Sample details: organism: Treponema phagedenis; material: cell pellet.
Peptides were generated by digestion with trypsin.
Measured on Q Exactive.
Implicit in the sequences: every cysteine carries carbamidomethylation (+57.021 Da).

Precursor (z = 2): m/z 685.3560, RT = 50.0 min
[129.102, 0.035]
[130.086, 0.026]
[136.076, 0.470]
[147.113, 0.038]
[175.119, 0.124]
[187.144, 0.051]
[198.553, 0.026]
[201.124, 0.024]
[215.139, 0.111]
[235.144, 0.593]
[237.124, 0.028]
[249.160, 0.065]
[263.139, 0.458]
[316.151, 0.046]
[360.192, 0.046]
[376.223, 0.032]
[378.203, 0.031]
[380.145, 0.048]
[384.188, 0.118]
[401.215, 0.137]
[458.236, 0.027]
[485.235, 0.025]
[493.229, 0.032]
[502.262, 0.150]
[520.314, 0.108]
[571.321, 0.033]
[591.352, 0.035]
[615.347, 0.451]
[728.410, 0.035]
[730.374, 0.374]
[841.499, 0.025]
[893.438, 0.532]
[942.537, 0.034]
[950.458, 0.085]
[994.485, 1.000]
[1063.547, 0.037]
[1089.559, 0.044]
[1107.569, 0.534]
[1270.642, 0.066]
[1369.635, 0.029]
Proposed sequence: VYITYDITPER
Reliability: firm, 99%
Mods: none
Molecular formula: C63H96N14O20
Backbone bonds with an ion: 9 of 10
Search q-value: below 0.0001
Source protein: Cyclic nucleotide-binding domain protein (FUT82_04460, A0A0B7GSZ0)
Position in protein: 231-241
Labelled peaks: y8 at 994.49; a2 at 235.14; y9 at 1107.57; y7 at 893.44; immonium Y at 136.08; b2 at 263.14; y5 at 615.35; y6 at 730.37; y4 at 502.26; y3 at 401.22; y1 at 175.12; y3-NH3 at 384.19; internal-IT at 215.14; y10 at 1270.64; internal-IT-CO at 187.14; internal-TYD at 380.15; internal-YIT-H2O at 360.19; y9-H2O at 1089.56; internal-ITYD at 493.23; b3 at 376.22; internal-YIT at 378.20; y4-NH3 at 485.24
Looks chimeric with: SDIITLHAPYIK [z=2] - y1 at 147.11; b3 at 316.15; y4 at 520.31; y5 at 591.35; y6 at 728.41; y7 at 841.50; y8 at 942.54